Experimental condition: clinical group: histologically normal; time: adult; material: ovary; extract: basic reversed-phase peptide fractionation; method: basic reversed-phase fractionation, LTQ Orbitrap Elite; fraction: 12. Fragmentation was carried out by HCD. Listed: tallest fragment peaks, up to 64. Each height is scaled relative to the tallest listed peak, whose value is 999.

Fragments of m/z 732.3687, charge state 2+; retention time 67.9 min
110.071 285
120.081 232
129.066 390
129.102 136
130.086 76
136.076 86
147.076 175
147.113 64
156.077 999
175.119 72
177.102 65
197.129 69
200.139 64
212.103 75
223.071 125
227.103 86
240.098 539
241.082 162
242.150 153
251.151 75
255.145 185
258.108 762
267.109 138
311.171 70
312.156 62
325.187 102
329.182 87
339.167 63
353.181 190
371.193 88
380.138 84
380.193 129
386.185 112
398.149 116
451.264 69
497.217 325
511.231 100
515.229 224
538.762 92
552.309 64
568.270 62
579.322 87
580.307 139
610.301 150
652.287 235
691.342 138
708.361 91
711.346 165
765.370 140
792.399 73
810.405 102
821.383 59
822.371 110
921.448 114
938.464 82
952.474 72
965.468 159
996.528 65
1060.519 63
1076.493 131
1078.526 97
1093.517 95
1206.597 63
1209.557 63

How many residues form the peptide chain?
12 residues.

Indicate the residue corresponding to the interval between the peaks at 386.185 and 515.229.
Observed 129.044, residue mass 129.043, matched to glutamate (E).

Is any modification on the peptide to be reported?
Negative.

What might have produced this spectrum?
{"EQIQSLLHEMVH": "confident, 99%"}

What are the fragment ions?
ion	m/z
y1	156.077
y2	255.145
y3	386.185
y4	515.229
y5	652.287
y6	765.370
b2	258.108
b3	371.193
y4-H2O	497.217
y9-NH3²⁺	538.762
b2-H2O	240.098
b2-NH3	241.082
b3-H2O	353.181
b5-H2O	568.270
QI internal	242.150
LH internal	251.151
HE internal	267.109
IQS-H2O internal	311.171
IQS internal	329.182
HEM-H2O internal	380.138
LHE internal	380.193
HEM internal	398.149
SLLH internal	451.264
LHEM internal	511.231
H immonium	110.071

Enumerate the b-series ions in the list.
b2 and b3.

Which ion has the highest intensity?
The peak at m/z 156.077 is the ion y1, which here means the last residue (H), charge 1+.